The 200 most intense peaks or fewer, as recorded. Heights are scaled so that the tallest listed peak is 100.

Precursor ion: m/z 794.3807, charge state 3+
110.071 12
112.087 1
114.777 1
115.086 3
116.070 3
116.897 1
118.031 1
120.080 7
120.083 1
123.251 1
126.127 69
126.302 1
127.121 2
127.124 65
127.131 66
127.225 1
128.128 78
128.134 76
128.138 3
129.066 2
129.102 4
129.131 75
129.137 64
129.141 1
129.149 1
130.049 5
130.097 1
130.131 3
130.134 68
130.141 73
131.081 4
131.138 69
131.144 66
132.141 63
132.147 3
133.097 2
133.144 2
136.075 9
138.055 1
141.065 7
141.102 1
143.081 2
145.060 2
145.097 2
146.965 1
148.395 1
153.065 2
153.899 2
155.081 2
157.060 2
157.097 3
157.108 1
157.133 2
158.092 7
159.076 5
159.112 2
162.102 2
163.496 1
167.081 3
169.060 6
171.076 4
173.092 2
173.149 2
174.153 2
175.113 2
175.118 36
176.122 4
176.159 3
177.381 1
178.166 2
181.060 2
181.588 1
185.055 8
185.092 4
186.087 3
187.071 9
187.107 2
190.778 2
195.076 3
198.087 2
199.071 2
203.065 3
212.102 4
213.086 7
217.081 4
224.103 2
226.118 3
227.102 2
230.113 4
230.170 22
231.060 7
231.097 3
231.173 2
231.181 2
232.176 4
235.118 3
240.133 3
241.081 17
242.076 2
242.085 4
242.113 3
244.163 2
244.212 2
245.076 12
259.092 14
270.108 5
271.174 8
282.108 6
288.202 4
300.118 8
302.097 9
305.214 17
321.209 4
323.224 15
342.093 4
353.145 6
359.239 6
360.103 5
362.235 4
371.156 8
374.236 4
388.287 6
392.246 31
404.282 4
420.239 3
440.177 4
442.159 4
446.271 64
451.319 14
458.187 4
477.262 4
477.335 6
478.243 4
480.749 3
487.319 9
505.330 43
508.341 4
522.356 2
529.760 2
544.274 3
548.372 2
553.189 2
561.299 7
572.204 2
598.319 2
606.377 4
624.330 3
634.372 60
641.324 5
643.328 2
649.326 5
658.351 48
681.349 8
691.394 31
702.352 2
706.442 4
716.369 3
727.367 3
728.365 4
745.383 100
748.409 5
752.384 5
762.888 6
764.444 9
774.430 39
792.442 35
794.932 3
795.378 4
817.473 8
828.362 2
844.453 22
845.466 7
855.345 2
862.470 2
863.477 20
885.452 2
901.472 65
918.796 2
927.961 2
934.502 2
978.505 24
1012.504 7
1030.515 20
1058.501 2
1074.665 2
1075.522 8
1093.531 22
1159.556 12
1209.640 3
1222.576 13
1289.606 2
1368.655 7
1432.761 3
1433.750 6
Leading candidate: (+304.21)-SIEGTADDEEEGVSPDSAIR
Confidence: 0.99
Other contenders: none close
Molecular formula: C91[13C]7H158N24[15N]2O42 | Monoisotopic mass: 2380.1202 Da | Mass error: +0.0 ppm | Bonds covered: 19 of 19 | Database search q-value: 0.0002 | Protein: Sister chromatid cohesion protein PDS5 homolog A (Pds5a, Q6A026) | Neutral mass: 2380.120 Da
Ion assignments: y1 at 175.118; y2 at 288.202; y3 at 359.239; y4 at 446.271; y5 at 561.299; y6 at 658.351; y7 at 745.383; y8 at 844.453; y9 at 901.472; y10 at 1030.515; y11 at 1159.556; b1 at 392.246; b2 at 505.330; b3 at 634.372; b4 at 691.394; b5 at 792.442; b6 at 863.477; b7 at 978.505; b8 at 1093.531; b9 at 1222.576; y1-H2O at 157.108; y1-NH3 at 158.092; y2-NH3 at 271.174; y5-NH3 at 544.274; y6-NH3 at 641.324; y7-H2O at 727.367; y10-H2O at 1012.504; b2-H2O at 487.319; b5-H2O at 774.430; b8-H2O at 1075.522; a2 at 477.335; a3 at 606.377; a5 at 764.444; int(GV-CO) at 129.102; int(GT-CO) at 131.081; int(GT-H2O) at 141.065; int(TA-CO) at 145.097; int(TA-H2O) at 155.081; int(GV) at 157.097; int(GT) at 159.076; int(VS-CO) at 159.112; int(SP-H2O) at 167.081; int(EG-H2O) at 169.060; int(TA) at 173.092; int(DS-H2O) at 185.055; int(SP) at 185.092; int(EG) at 187.071; int(VS) at 187.107; int(DS) at 203.065; int(GTA-H2O) at 212.102; int(PD) at 213.086; int(DE-CO) at 217.081; int(GTA) at 230.113; int(DD) at 231.060; int(EE-CO) at 231.097; int(EE-H2O) at 241.081; int(DE) at 245.076; int(EE) at 259.092; int(SPD-H2O) at 282.108; int(SPD) at 300.118; int(ADD) at 302.097; int(DDE-H2O) at 342.093; int(DDE) at 360.103; int(PDSA) at 371.156; imm R-NH3 at 112.087; tag ion at 305.214; reporter ion at 126.127; reporter ion at 127.121; reporter ion at 127.124; reporter ion at 127.131; reporter ion at 128.128; reporter ion at 128.134; reporter ion at 128.138; reporter ion at 129.131; reporter ion at 129.137; reporter ion at 129.141; reporter ion at 130.131; reporter ion at 130.134; reporter ion at 130.141; reporter ion at 131.138; reporter ion at 131.144; reporter ion at 132.141; reporter ion at 132.147; reporter ion at 133.144; y1 isotope at 176.122; int(EE-H2O) isotope at 242.085

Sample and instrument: Organism(s): Mus musculus. Conditions of this sample: material: chondrocytes; extract: total protein (unenriched); fraction: 02. Proteins were digested with trypsin. The data come from Orbitrap Fusion Lumos.